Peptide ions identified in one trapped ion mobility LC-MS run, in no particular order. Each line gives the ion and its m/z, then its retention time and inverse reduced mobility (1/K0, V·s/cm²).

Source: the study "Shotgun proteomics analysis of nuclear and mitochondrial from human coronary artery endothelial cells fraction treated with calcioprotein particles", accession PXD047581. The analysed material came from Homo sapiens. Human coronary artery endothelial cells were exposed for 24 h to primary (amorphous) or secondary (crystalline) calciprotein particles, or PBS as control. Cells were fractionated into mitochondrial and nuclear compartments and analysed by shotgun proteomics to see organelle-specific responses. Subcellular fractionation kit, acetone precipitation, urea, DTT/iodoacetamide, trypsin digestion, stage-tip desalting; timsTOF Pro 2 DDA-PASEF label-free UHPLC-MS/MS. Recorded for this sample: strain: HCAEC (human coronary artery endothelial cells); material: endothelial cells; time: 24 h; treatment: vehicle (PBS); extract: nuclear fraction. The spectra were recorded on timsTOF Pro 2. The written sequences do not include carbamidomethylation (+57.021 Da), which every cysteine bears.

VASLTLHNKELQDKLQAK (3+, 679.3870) RT 17.8 min; 1/K0 = 0.958
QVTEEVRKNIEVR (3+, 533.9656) RT 12.4 min; 1/K0 = 0.824
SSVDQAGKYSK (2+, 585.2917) RT 7.2 min; 1/K0 = 0.931
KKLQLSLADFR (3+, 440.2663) RT 23.5 min; 1/K0 = 0.769
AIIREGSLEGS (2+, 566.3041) RT 16.4 min; 1/K0 = 0.861
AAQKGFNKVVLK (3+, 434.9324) RT 9.5 min; 1/K0 = 0.745
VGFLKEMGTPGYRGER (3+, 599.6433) RT 20.3 min; 1/K0 = 0.872
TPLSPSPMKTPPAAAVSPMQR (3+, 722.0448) RT 26.8 min; 1/K0 = 0.882
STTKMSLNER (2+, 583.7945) RT 8.1 min; 1/K0 = 0.930
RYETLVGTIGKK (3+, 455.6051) RT 13.4 min; 1/K0 = 0.769
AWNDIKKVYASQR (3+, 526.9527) RT 15.6 min; 1/K0 = 0.820
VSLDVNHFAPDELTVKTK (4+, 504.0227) RT 31.8 min; 1/K0 = 0.834
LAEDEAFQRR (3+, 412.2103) RT 10.9 min; 1/K0 = 0.720
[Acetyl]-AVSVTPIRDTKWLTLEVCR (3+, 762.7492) RT 44.2 min; 1/K0 = 0.973
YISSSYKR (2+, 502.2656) RT 7.5 min; 1/K0 = 0.859
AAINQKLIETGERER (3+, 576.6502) RT 13.5 min; 1/K0 = 0.858
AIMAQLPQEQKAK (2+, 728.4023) RT 15.0 min; 1/K0 = 1.024
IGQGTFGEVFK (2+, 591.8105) RT 28.9 min; 1/K0 = 0.890
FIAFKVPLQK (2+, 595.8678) RT 31.9 min; 1/K0 = 0.934
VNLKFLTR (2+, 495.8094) RT 21.9 min; 1/K0 = 0.865
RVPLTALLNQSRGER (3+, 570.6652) RT 21.3 min; 1/K0 = 0.889
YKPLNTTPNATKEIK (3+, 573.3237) RT 11.5 min; 1/K0 = 0.893
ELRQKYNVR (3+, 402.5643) RT 7.4 min; 1/K0 = 0.751
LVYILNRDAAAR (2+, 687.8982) RT 20.2 min; 1/K0 = 0.997
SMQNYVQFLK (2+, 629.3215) RT 33.2 min; 1/K0 = 0.941
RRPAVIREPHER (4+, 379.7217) RT 7.0 min; 1/K0 = 0.734
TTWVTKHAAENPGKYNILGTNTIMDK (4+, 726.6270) RT 27.6 min; 1/K0 = 0.976
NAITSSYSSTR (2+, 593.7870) RT 10.4 min; 1/K0 = 0.897
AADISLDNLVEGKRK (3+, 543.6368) RT 22.8 min; 1/K0 = 0.805
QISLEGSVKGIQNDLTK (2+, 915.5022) RT 32.4 min; 1/K0 = 1.213
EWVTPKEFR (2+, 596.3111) RT 19.8 min; 1/K0 = 0.897
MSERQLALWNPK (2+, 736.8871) RT 24.1 min; 1/K0 = 1.024
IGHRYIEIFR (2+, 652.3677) RT 18.5 min; 1/K0 = 0.976
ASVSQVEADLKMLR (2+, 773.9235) RT 33.1 min; 1/K0 = 1.078
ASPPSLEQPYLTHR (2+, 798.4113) RT 20.7 min; 1/K0 = 1.032
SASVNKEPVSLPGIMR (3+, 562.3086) RT 27.7 min; 1/K0 = 0.860
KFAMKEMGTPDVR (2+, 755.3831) RT 15.2 min; 1/K0 = 1.019
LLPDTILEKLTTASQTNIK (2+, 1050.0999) RT 45.6 min; 1/K0 = 1.303
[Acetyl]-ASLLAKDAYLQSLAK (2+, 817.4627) RT 43.9 min; 1/K0 = 1.116
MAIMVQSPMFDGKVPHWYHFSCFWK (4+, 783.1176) RT 46.2 min; 1/K0 = 0.985
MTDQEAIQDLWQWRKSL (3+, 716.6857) RT 45.9 min; 1/K0 = 0.918
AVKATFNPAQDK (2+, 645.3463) RT 10.3 min; 1/K0 = 0.956
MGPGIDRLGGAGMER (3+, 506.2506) RT 20.0 min; 1/K0 = 0.778
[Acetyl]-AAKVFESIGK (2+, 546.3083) RT 30.7 min; 1/K0 = 0.892
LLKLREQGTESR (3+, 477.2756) RT 8.9 min; 1/K0 = 0.800
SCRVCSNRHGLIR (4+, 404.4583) RT 7.3 min; 1/K0 = 0.727